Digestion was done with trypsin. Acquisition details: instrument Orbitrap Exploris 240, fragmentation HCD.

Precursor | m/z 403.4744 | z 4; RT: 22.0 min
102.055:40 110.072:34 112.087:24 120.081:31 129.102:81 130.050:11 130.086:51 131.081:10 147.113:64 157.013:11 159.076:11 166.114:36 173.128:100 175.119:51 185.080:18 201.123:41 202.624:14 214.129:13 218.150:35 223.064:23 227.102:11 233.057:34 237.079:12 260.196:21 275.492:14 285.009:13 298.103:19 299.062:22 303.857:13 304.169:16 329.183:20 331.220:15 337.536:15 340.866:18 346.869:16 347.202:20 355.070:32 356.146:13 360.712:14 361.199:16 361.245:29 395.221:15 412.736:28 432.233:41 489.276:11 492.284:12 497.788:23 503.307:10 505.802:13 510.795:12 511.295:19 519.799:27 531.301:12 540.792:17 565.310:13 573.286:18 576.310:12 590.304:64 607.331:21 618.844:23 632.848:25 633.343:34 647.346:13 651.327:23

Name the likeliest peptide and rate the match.
GRFAVHRITPEEAK
Estimated probability: 99%

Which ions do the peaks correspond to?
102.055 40 imm(E)
110.072 34 imm(H)
112.087 24 imm(R-17)
120.081 31 imm(F)
129.102 81 y1-18
130.050 11 ?
130.086 51 y1-17
131.081 10 ?
147.113 64 y1
157.013 11 ?
159.076 11 ?
166.114 36 ?
173.128 100 ?
175.119 51 ?
185.080 18 ?
201.123 41 y2-17
202.624 14 ?
214.129 13 b2
218.150 35 y2
223.064 23 ?
227.102 11 ?
233.057 34 ?
237.079 12 ?
260.196 21 ?
275.492 14 b7(3+)
285.009 13 ?
298.103 19 ?
299.062 22 ?
303.857 13 ?
304.169 16 ?
329.183 20 y3-18
331.220 15 ?
337.536 15 ?
340.866 18 ?
346.869 16 b9(3+)
347.202 20 b9(3+)+i
355.070 32 ?
356.146 13 PEE internal
360.712 14 ?
361.199 16 b3
361.245 29 ?
395.221 15 ?
412.736 28 b7(2+)
432.233 41 b4
489.276 11 ?
492.284 12 ?
497.788 23 ?
503.307 10 a5
505.802 13 ?
510.795 12 b9-18(2+)
511.295 19 ?
519.799 27 b9(2+)
531.301 12 b5
540.792 17 y9(2+)
565.310 13 ?
573.286 18 y5
576.310 12 ?
590.304 64 ?
607.331 21 ?
618.844 23 ?
632.848 25 b11(2+)
633.343 34 ?
647.346 13 ?
651.327 23 ?

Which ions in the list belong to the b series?
b2, b3, b4, b5, b7, b9 and b11.

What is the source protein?
Small ribosomal subunit protein eS4, X isoform (RPS4X, P62701), residues 107 to 120.